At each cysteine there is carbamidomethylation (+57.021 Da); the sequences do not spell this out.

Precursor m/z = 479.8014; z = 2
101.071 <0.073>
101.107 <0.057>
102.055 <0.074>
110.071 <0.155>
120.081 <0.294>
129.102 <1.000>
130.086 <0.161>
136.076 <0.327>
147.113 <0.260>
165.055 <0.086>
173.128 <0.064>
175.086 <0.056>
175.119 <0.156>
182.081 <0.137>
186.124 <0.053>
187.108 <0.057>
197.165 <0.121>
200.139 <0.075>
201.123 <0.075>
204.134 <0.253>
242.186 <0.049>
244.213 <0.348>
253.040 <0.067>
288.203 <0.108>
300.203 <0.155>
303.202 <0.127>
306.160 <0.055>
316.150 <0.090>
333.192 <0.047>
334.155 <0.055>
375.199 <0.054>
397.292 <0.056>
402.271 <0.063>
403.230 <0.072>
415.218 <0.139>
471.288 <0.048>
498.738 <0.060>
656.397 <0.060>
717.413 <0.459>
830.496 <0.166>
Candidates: {"KISIDVVGK": "very strong, 99%"}
Modifications: none; Matched intensity: 52%; Precursor neutral mass: 957.588 Da
Peak assignments:
y1 147.113
y2 204.134
y3 303.202
y4 402.271
y7 717.413
y8 830.496
b2 242.186
b6 656.397
y1-H2O 129.102
y1-NH3 130.086
y2-H2O 186.124
y2-NH3 187.108
a1 101.107
p-NH3^2 471.288
int(SID) 316.150
int(SIDV) 415.218

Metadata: The sample was taken from Entamoeba histolytica HM-1:IMSS. Conditions of this sample: strain: HM-1:IMSS; material: trophozoites; genotype: HA-EhRacM overexpression; treatment: DSP crosslinking; medium: BIS medium; extract: anti-HA co-immunoprecipitation eluate. Protease for the digest: trypsin. Spectrometer: Orbitrap Fusion Lumos.